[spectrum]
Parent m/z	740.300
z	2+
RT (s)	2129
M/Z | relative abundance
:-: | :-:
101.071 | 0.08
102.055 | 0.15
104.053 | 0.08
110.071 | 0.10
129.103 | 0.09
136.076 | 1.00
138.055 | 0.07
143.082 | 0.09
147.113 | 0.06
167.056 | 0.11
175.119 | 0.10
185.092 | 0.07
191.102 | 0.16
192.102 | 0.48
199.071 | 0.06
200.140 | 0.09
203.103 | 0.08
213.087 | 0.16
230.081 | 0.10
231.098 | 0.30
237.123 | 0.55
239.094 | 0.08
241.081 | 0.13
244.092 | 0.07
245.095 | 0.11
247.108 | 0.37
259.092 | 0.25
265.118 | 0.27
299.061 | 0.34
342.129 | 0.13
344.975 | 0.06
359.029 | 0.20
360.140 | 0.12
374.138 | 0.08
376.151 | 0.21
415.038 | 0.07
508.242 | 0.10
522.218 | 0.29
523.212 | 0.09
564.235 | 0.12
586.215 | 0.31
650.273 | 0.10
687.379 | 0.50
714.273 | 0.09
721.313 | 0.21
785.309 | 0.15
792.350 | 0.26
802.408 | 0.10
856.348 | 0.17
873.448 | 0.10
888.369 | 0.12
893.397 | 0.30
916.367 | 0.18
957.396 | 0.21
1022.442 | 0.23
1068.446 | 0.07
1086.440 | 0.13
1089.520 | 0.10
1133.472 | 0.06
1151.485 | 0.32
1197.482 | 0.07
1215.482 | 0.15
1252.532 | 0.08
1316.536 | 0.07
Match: YTEETAAQPM[Oxidation]ETA with a sodium ion in place of a proton (+21.982 Da); the site is not settled (high); YTEETAAQP[Oxidation]META plus a sodium ion in place of a proton (+21.982 Da), site not determined (very low)
The doubt is over which residue is modified.
From protein: GEO07453p1 (RpL26, Q9VVU2); Protein's organism: Drosophila melanogaster; Neutral mass: 1478.585 Da
Assignments for the first candidate:
m/z 101.071: imm. Q
m/z 102.055: imm. E
m/z 104.053: imm. M
m/z 136.076: imm. Y
m/z 191.102: y2
m/z 237.123: a2
m/z 247.108: b2-H2O
m/z 265.118: b2
m/z 342.129: y3
m/z 360.140: int TEE
m/z 376.151: b3-H2O
m/z 522.218: y5-CH4SO
m/z 586.215: y5
m/z 650.273: y6-CH4SO
m/z 714.273: y6
m/z 721.313: y7-CH4SO
m/z 785.309: y7
m/z 792.350: y8-CH4SO
m/z 856.348: y8
m/z 893.397: y9-CH4SO
m/z 957.396: y9
m/z 1022.442: y10-CH4SO
m/z 1086.440: y10
m/z 1151.485: y11-CH4SO
m/z 1197.482: y11-H2O
m/z 1215.482: y11
m/z 1252.532: y12-CH4SO
m/z 1316.536: y12

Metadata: Sample: Drosophila melanogaster. Protease used: trypsin. The mass spectrometer used was Q Exactive, with HCD as the fragmentation method.